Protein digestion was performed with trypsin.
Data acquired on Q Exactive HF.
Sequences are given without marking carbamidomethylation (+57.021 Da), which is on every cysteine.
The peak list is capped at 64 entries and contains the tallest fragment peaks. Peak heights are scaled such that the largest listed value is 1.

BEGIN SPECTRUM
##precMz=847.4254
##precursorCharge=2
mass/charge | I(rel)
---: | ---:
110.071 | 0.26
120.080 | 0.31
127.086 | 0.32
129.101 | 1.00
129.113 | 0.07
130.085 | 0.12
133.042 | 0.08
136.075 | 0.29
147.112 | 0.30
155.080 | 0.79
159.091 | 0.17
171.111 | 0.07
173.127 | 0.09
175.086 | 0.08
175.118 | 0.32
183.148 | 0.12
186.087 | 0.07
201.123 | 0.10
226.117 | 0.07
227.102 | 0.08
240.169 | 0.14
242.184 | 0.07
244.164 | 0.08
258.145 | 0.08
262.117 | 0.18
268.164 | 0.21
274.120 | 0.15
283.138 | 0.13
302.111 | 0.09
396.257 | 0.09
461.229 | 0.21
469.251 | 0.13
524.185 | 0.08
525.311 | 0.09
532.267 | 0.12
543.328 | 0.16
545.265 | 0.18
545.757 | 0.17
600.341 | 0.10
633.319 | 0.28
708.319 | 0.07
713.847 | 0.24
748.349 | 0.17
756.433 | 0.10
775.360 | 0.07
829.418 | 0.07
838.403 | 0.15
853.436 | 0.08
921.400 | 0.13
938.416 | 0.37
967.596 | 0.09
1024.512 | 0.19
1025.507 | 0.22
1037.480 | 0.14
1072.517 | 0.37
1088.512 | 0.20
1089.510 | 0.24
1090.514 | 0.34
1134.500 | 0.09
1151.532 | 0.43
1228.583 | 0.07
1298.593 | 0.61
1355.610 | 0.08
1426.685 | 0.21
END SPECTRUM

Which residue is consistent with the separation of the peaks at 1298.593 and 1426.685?
The residue mass of lysine (K) is 128.095, which matches the gap of 128.092.

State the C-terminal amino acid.
Lysine, symbol K.

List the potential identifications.
1) GPIKFNVW[+3.9949]DTAGQEK, 0.90

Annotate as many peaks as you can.
- 129.10: y1-H2O
- 155.08: b2
- 1298.59: y11
- 1151.53: y10
- 938.42: y8
- 127.09: a2
- 120.08: Imm-F
- 147.11: y1
- 633.32: y6
- 713.85: y12++
- 1426.69: y12
- 461.23: y4
- 268.16: b3
- 262.12: int(FN)
- 748.35: y7
- 159.09: Imm-W
- 543.33: b5
- 1037.48: y9
- 240.17: a3
- 921.40: y8-NH3
- 532.27: y5
- 130.09: y1-NH3
- 756.43: b7
- 396.26: b4
- 525.31: b5-H2O
- 1134.50: y10-NH3
- 258.15: y2-H2O
- 186.09: int(GQ)
- 242.18: int(IK)